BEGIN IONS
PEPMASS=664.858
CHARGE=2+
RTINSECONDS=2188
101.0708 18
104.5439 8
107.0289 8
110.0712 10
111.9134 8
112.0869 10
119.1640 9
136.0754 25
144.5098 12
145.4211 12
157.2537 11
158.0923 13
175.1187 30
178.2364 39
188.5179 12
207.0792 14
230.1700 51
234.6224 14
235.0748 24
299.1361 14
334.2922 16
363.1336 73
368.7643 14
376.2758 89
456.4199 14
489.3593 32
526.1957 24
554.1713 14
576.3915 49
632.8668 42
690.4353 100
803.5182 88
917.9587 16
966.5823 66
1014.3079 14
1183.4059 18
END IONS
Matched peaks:
* 376.2758 = y1 +K[+229.1629]
* 489.3593 = y2 +L
* 576.3915 = y3 +S
* 690.4353 = y4 +N
* 803.5182 = y5 +L
* 966.5823 = y6 +Y
* 235.0748 = b2 +M[+15.9949]S
* 363.1336 = b3 +Q
* 526.1957 = b4 +Y
* 299.1361 = b3-CH4SO
* 207.0792 = a2
* 101.0708 = imm. Q
* 136.0754 = imm. Y
* 230.1700 = tag ion
Call: M[+15.9949]SQYLNSLK[+229.1629]
Estimated probability: 99%
Mods: oxidation on M1 and a TMT 6/10/11-plex tag on K9 | Molecular formula: C55[13C]4H98N13[15N]O18S | Matched intensity: 66% | Bonds covered: 7 of 8 | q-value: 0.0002 | Protein: NADH-cytochrome b5 reductase (CYB5R1, A0ABI7XJ57) | Protein's organism: Felis catus

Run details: The sample analysed here came from Felis catus. Sample details: material: kidney medulla. The digest was prepared with trypsin. The mass spectrometer used for acquisition was Orbitrap Fusion Lumos.